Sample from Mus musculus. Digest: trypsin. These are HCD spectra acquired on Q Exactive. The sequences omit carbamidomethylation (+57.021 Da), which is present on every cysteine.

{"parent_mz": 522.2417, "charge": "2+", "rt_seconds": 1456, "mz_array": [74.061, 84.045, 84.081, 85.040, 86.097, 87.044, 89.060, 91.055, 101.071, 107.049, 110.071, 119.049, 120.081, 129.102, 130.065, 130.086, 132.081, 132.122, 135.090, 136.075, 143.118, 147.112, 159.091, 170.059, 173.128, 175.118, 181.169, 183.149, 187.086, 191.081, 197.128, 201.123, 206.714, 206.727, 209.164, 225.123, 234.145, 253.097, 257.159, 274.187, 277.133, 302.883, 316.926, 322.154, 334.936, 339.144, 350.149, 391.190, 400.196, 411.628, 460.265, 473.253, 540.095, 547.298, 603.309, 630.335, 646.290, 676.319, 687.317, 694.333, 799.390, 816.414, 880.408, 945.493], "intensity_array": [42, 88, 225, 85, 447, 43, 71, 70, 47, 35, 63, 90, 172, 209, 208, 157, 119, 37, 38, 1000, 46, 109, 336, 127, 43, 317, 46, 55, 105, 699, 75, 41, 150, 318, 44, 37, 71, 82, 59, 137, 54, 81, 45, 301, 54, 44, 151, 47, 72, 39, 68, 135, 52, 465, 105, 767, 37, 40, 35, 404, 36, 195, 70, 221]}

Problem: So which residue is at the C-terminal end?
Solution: R, arginine.

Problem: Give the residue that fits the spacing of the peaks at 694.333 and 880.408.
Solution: For a gap of 186.075, the match is tryptophan (W), with residue mass 186.079.

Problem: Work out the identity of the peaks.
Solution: y_1+ = 175.12 | y_2+ = 274.19 | y_3+ = 460.27 | y_4+ = 547.30 | y_5+ = 694.33 | y_6+ = 880.41 | b_2+ = 350.15 | y_2-NH3+ = 257.16 | y_5-CH4SO+ = 630.34 | y_5-H2O+ = 676.32 | y_6-CH4SO+ = 816.41 | a_2+ = 322.15 | imm Y = 136.08 | imm W = 159.09

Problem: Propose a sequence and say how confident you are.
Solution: YWM(ox)SWVR
Match probability: 0.99

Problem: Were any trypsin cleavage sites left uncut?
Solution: Zero missed sites.

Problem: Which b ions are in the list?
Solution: b2.

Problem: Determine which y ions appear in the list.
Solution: y1, y2, y3, y4, y5 and y6.